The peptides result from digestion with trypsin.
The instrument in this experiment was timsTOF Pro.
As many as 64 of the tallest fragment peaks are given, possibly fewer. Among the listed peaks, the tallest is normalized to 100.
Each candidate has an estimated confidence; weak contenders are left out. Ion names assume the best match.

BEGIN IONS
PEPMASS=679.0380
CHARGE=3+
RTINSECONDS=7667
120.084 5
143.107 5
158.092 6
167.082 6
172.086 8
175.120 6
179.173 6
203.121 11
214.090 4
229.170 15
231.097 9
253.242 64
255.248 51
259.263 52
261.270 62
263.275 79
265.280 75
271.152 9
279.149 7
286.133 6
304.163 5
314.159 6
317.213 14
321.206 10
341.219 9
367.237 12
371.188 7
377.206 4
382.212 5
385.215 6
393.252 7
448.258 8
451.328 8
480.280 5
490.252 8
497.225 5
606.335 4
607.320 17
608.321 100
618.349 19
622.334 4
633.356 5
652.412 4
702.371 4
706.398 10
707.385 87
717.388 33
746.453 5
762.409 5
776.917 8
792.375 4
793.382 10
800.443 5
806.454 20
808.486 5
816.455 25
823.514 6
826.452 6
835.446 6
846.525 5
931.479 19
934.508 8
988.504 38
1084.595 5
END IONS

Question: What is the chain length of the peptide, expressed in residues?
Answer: The peptide has 16 residues.

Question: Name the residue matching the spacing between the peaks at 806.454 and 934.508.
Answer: With a residue mass of 128.059, glutamine (Q) matches the gap of 128.054.

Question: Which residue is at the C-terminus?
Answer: R (arginine).

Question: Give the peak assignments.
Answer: b3 = 608.321; b4 = 707.385; y9 = 988.504; y6 = 717.388; y7 = 816.455; b5 = 806.454; y8 = 931.479; internal VQL = 341.219; b6 = 934.508; y3-H2O = 385.215; y1 = 175.120; y1-NH3 = 158.092; y2 = 304.163

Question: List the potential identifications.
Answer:
1. [TMTpro]-STDVVQLGDVVQSVER (0.99)

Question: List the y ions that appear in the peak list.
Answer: y1, y2, y6, y7, y8 and y9.

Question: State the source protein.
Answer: NAD-dependent protein deacetylase sirtuin-3, mitochondrial isoform X2 (Sirt3, A0A9J7JE69), residues 320 to 335; number of other genes with the same peptide: 1.

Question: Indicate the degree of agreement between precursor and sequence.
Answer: Expected m/z 679.0379; deviation +0.2 ppm.

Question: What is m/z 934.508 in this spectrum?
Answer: The ion at m/z 934.508 is b6, corresponding to the first 6 residues (STDVVQ), charge 1+.